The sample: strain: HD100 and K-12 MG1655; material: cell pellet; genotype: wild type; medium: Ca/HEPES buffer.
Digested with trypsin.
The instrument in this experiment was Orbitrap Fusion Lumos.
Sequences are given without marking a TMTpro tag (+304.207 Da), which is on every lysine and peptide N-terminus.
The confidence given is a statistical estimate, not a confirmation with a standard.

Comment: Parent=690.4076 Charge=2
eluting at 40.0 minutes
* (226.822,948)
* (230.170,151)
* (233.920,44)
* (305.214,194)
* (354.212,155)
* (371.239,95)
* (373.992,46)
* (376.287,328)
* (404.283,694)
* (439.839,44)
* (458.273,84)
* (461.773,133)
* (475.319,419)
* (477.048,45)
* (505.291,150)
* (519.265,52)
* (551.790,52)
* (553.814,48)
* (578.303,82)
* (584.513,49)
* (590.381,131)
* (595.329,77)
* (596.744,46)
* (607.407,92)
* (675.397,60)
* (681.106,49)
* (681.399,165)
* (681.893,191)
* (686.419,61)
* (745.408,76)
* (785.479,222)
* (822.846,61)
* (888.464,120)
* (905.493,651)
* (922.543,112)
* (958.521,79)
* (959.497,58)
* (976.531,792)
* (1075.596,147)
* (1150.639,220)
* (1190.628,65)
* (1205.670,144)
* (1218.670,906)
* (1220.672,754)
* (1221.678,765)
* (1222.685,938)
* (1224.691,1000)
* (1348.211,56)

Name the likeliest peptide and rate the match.
VAPGGVHSPVR
P(correct): 0.99
Could also be: none

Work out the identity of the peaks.
371.239  y3
458.273  y4
595.329  y5
905.493  y9
976.531  y10
404.283  b1
475.319  b2
686.419  b5
785.479  b6
922.543  b7
461.773  b7 2+
505.291  b8 2+
553.814  b9 2+
354.212  y3-NH3
578.303  y5-NH3
888.464  y9-NH3
958.521  y10-H2O
959.497  y10-NH3
376.287  a1
681.399  parent-H2O 2+
681.893  parent-NH3 2+
305.214  tag ion

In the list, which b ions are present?
b1, b2, b5, b6, b7, b8 and b9.

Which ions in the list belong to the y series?
y3, y4, y5, y9 and y10.